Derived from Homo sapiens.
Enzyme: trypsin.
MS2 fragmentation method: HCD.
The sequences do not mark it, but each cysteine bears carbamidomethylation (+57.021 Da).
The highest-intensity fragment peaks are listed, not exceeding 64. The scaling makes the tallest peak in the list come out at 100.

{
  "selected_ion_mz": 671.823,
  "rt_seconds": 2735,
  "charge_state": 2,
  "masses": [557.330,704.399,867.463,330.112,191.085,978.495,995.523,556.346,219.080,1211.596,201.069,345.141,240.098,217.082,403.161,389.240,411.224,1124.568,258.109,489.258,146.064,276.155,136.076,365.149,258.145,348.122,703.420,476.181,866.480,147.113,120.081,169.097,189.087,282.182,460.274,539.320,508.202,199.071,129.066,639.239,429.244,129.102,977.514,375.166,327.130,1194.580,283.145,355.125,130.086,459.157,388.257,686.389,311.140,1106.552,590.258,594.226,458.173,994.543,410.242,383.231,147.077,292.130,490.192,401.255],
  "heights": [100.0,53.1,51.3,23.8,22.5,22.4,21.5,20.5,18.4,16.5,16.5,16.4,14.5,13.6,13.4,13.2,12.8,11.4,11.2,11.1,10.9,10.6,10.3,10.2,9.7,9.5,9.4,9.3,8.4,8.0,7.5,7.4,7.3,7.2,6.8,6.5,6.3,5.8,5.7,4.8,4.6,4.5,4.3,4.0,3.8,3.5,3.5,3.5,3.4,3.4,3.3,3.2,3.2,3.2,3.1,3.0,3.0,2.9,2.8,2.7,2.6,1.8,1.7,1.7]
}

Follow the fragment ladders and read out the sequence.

In neutral form, the 2+ precursor at m/z 671.823 has a mass of 1341.631 Da.

From a start of water plus a proton (19.018), the y ions read from the C-terminal end:
y1 147.113: +128.095 = K
y2 276.155: +129.042 = tentatively E
y3 389.240: +113.085 = L/I
y4 460.274: +71.034 = A
y5 557.330: +97.056 = P
y6 704.399: +147.069 = F
y7 867.463: +163.064 = Y
y8 995.523: +128.060 = Q
y9 1124.568: +129.045 = E
y10 1211.596: +87.028 = S
Beyond the last y ion, up to the whole peptide (MH+): 131.04 = M

Starting from a proton (1.007), the b series reads from the N-terminus:
b2 219.080: +218.073 = maybe A + M(+15.99), or M + S; order not shown
b3 348.122: +129.042 = E
b4 476.181: +128.059 = Q
b5 639.239: +163.058 = Y

What the steps support is MSEQYFPAL[gap 129.042]K; they leave the rest open. Each L may be isoleucine.

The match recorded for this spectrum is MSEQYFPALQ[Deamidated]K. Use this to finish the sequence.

129.042: Q[Deamidated], 129.043 by calculation
The peptide's calculated mass is 1341.627 Da.

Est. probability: 99%
Peak annotations:
120.081  immonium F
129.102  y1-H2O
130.086  y1-NH3
136.076  immonium Y
147.113  y1
169.097  PA internal
189.087  SE-CO internal
191.085  a2
199.071  SE-H2O internal
201.069  b2-H2O
217.082  SE internal
219.080  b2
240.098  EQ-H2O internal
258.109  EQ internal
258.145  y2-H2O
276.155  y2
282.182  PAL internal
283.145  YF-CO internal
292.130  QY internal
311.140  YF internal
327.130  SEQ-H2O internal
330.112  b3-H2O
345.141  SEQ internal
348.122  b3
389.240  y3
411.224  PALQ[Deamidated] internal
458.173  b4-H2O
459.157  b4-NH3
460.274  y4
476.181  b4
508.202  SEQY internal
557.330  y5
639.239  b5
704.399  y6
867.463  y7
978.495  y8-NH3
995.523  y8
1106.552  y9-H2O
1124.568  y9
1194.580  y10-NH3
1211.596  y10